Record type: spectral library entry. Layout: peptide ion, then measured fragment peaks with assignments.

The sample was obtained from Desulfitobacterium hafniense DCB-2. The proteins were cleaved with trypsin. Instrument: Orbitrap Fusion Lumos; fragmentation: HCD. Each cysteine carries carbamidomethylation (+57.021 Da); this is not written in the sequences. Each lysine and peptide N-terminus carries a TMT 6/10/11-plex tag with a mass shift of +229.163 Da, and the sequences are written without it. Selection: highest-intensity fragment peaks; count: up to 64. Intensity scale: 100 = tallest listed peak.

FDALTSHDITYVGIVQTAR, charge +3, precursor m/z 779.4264
	110.072 [71] = immonium H
	136.077 [4] = immonium Y
	158.094 [4] = y1-NH3
	175.120 [12] = y1
	178.253 [26]
	197.105 [6] = SH-CO internal
	225.100 [11] = SH internal
	228.136 [6] = VQ internal
	230.172 [13] = whole tag
	237.125 [4]
	246.158 [4] = y2
	253.095 [27] = HD internal
	270.183 [6] = VGI internal
	312.158 [4]
	320.163 [5] = YVG internal
	330.180 [4] = y3-NH3
	340.128 [16] = SHD internal
	347.206 [3] = y3
	348.170 [4]
	376.279 [6]
	377.242 [5] = b1
	380.219 [6]
	421.212 [5] = TYVG internal
	424.787 [4]
	441.177 [8] = TSHD internal
	449.218 [3]
	475.266 [6] = y4
	487.273 [15]
	492.270 [37] = b2
	501.271 [7] = b7++
	522.792 [16]
	549.779 [5] = b8-H2O++
	558.284 [4]
	558.785 [100] = b8++
	563.308 [42] = b3
	574.335 [8] = y5
	601.331 [9]
	615.327 [9] = b9++
	642.408 [6]
	647.838 [4]
	648.397 [9] = a4
	656.846 [33] = b10-H2O++
	676.393 [43] = b4
	687.420 [8] = y6
	733.415 [9]
	744.441 [56] = y7
	749.445 [6] = a5
	759.430 [14] = b5-H2O
	777.441 [38] = b5
	820.449 [4]
	828.450 [7]
	836.479 [12] = a6
	843.511 [37] = y8
	846.463 [36] = b6-H2O
	852.544 [4]
	864.474 [54] = b6
	951.613 [3]
	1006.575 [48] = y9
	1063.599 [7]
	1089.616 [3] = y10-H2O
	1107.623 [63] = y10
	1116.562 [6] = b8
	1220.708 [28] = y11
	1335.735 [24] = y12
Estimated confidence: 99%

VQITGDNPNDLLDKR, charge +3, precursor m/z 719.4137
	101.072 [4] = immonium Q
	110.072 [5]
	173.151 [5]
	175.120 [19] = y1
	175.158 [4]
	176.161 [4]
	178.252 [25]
	186.154 [6]
	188.161 [8]
	197.130 [6]
	212.105 [5] = NP internal
	214.157 [8]
	228.136 [4]
	230.172 [100] = whole tag
	248.183 [4]
	266.694 [62] = y2++
	273.215 [4]
	274.105 [5] = TGD internal
	301.246 [25] = a1
	327.132 [14] = DNP internal
	329.241 [25] = b1
	345.199 [6]
	374.254 [7]
	375.255 [8]
	376.279 [20]
	377.263 [4]
	378.261 [4]
	429.306 [5] = a2
	430.289 [7]
	437.293 [19] = y5++
	457.301 [34] = b2
	473.332 [6]
	487.310 [4]
	515.355 [10] = y2-NH3
	532.381 [33] = y2
	542.390 [7] = a3
	570.385 [18] = b3
	587.376 [5]
	590.326 [7]
	600.354 [10] = y8++
	630.381 [9] = y3-NH3
	643.439 [4] = a4
	645.346 [4]
	648.865 [4] = y9-NH3++
	649.365 [4] = y9-NH3++ iso1
	657.377 [9] = y9++
	671.433 [8] = b4
	716.449 [4]
	728.455 [4] = b5
	735.354 [5]
	743.466 [5] = y4-NH3
	794.427 [4]
	843.482 [39] = b6
	873.577 [12] = y5
	940.504 [4] = b7-NH3
	957.525 [17] = b7
	988.607 [4] = y6
	1000.050 [5]
	1000.550 [11]
	1042.575 [4]
	1199.699 [6] = y8
	1200.701 [8] = y8 iso1
	1283.649 [6] = b10
	1624.838 [4] = b13
Estimated confidence: 99%

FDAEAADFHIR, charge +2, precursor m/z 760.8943
	110.072 [39] = immonium H
	120.082 [11] = immonium F
	158.094 [4] = y1-NH3
	166.063 [3]
	175.120 [32] = y1
	176.161 [4]
	188.161 [9]
	223.157 [9] = HI-CO internal
	230.172 [46] = whole tag
	251.152 [8] = HI internal
	257.142 [6] = FH-CO internal
	258.111 [3] = AAD internal
	268.110 [5]
	271.179 [5] = y2-NH3
	285.137 [26] = FH internal
	288.206 [9] = y2
	349.247 [11] = a1
	377.242 [12] = b1
	387.154 [3] = DAEA internal
	398.222 [8] = FHI internal
	400.165 [6] = DFH internal
	408.239 [15] = y3-NH3
	420.285 [4]
	425.266 [8] = y3
	492.270 [45] = b2
	514.246 [3]
	535.313 [3] = a3
	542.240 [4]
	555.309 [10] = y4-NH3
	563.308 [11] = b3
	572.335 [80] = y4
	617.296 [5] = b9++
	664.356 [8] = a4
	670.337 [4] = y5-NH3
	687.363 [4] = y5
	692.351 [32] = b4
	735.394 [4] = a5
	742.322 [4]
	752.383 [4] = prec-NH3++
	758.400 [4] = y6
	763.389 [19] = b5
	829.438 [15] = y7
	834.426 [12] = b6
	877.469 [3]
	931.443 [3] = b7-H2O
	949.454 [100] = b7
	958.482 [5] = y8
	1012.493 [3] = y9-NH3
	1029.519 [39] = y9
	1047.461 [3]
	1048.461 [3]
	1068.528 [11] = a8
	1075.456 [5]
	1076.455 [6]
	1096.523 [32] = b8
	1127.520 [4] = y10-NH3
	1144.547 [16] = y10
	1205.586 [4] = a9
	1233.582 [4] = b9
	1291.615 [8]
	1345.628 [10]
	1362.653 [36]
	1363.652 [36]
	1366.659 [3]
Estimated confidence: 99%

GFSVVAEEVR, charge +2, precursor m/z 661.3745
	102.056 [6] = immonium E
	115.088 [4]
	116.072 [6]
	120.082 [9] = immonium F
	142.099 [9]
	143.120 [2] = VA-CO internal
	157.110 [2] = y1-H2O
	158.094 [22] = y1-NH3
	159.115 [4]
	171.115 [3] = VA internal
	173.094 [5] = AE-CO internal
	173.152 [2]
	175.121 [74] = y1
	183.115 [6]
	186.155 [4]
	188.162 [6]
	201.090 [12] = AE internal
	201.126 [6]
	230.173 [36] = whole tag
	239.153 [3]
	241.085 [4] = EE-H2O internal
	257.164 [17] = y2-NH3
	259.096 [4] = EE internal
	259.200 [7] = a1
	274.191 [100] = y2
	287.196 [23] = b1
	292.133 [3]
	316.170 [3]
	330.134 [6] = AEE internal
	360.223 [3]
	368.198 [5]
	373.191 [2]
	385.225 [3] = y3-H2O
	386.209 [2] = y3-NH3
	395.742 [3]
	403.236 [20] = y3
	406.271 [17] = a2
	429.204 [5] = VAEE internal
	434.267 [16] = b2
	493.304 [8] = a3
	503.289 [5] = b3-H2O
	521.300 [35] = b3
	532.280 [3] = y4
	592.374 [18] = a4
	602.359 [5] = b4-H2O
	603.318 [7] = y5
	620.369 [51] = b4
	652.373 [2] = prec-H2O++
	691.444 [5] = a5
	702.388 [7] = y6
	719.439 [36] = b5
	790.477 [24] = b6
	801.457 [5] = y7
	888.490 [10] = y8
	891.526 [5] = a7
	919.521 [24] = b7
	1020.570 [4] = a8
	1035.560 [5] = y9
	1048.565 [16] = b8
	1092.582 [8]
	1163.620 [9]
	1164.620 [12]
	1166.630 [8]
	1167.628 [8]
Estimated confidence: 99%

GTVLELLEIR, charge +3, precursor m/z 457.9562
	102.056 [16] = immonium E
	115.087 [3]
	116.072 [5]
	120.082 [2]
	133.087 [4]
	156.114 [6]
	158.094 [16] = y1-NH3
	175.114 [2]
	175.120 [40] = y1
	178.253 [21]
	197.130 [8]
	199.182 [8] = LL-CO internal
	215.141 [25] = LE-CO internal
	227.177 [7] = LL internal
	230.172 [25] = whole tag
	243.136 [21] = LE internal
	250.164 [2]
	271.179 [15] = y2-NH3
	287.194 [9] = b1
	288.193 [2]
	288.205 [64] = y2
	301.246 [8]
	315.262 [2]
	329.241 [10]
	338.210 [2] = LEL-H2O internal
	339.205 [2]
	343.257 [3]
	344.216 [8]
	345.201 [3]
	356.220 [5] = LEL internal
	359.215 [2]
	360.247 [19] = a2
	370.232 [4] = b2-H2O
	376.279 [2]
	382.211 [5]
	386.300 [3]
	387.259 [2]
	388.242 [73] = b2
	399.238 [6] = y3-H2O
	400.222 [5] = y3-NH3
	415.253 [2]
	417.249 [33] = y3
	430.290 [13]
	430.310 [3]
	443.284 [5]
	469.301 [5] = b3-H2O
	485.262 [2] = ELLE internal
	486.329 [2]
	487.312 [100] = b3
	513.304 [2] = y4-NH3
	530.333 [40] = y4
	530.364 [2]
	548.277 [4]
	572.401 [11] = a4
	600.396 [42] = b4
	643.418 [28] = y5
	701.443 [13] = a5
	719.342 [2]
	729.439 [46] = b5
	754.448 [6] = y6-H2O
	755.454 [7]
	772.461 [19] = y6
	843.530 [4]
	886.552 [3]
Estimated confidence: 99%

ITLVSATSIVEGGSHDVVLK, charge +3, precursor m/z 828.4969
	110.072 [38] = immonium H
	171.078 [7]
	215.141 [6] = TL internal
	225.100 [10] = SH internal
	230.172 [66] = whole tag
	242.116 [17]
	253.095 [26] = HD internal
	315.262 [19] = a1
	340.128 [11] = SHD internal
	343.258 [29] = b1
	352.165 [9] = HDV internal
	363.245 [20]
	372.251 [9]
	376.280 [68] = y1
	397.150 [9] = GSHD internal
	398.764 [20]
	444.307 [37] = b2
	449.289 [21]
	451.234 [6] = HDVV internal
	454.172 [21]
	470.300 [17] = y6++
	483.800 [23]
	489.365 [99] = y2
	492.805 [28]
	529.396 [10] = a3
	539.381 [7] = b3-H2O
	553.241 [12]
	557.392 [74] = b3
	565.205 [11]
	570.838 [9] = y9++
	583.216 [13]
	588.434 [86] = y3
	628.466 [8] = a4
	652.311 [9]
	656.461 [100] = b4
	682.285 [21]
	684.894 [7] = y11++
	687.504 [75] = y4
	725.483 [32] = b5-H2O
	743.493 [65] = b5
	781.354 [14]
	796.521 [22] = b6-H2O
	802.531 [81] = y5
	814.531 [45] = b6
	880.423 [7]
	897.569 [17] = b7-H2O
	898.991 [32] = b16++
	915.580 [41] = b7
	939.591 [25] = y6
	948.527 [8] = b17++
	966.591 [18]
	974.617 [8] = a8
	984.602 [83] = b8-H2O
	1002.612 [51] = b8
	1026.624 [10] = y7
	1083.646 [13] = y8
	1097.687 [41] = b9-H2O
	1115.698 [15] = b9
	1140.668 [40] = y9
	1214.766 [21] = b10
	1251.701 [11] = y10-H2O
	1269.711 [33] = y10
	1343.809 [12] = b11
	1368.780 [22] = y11
Estimated confidence: 99%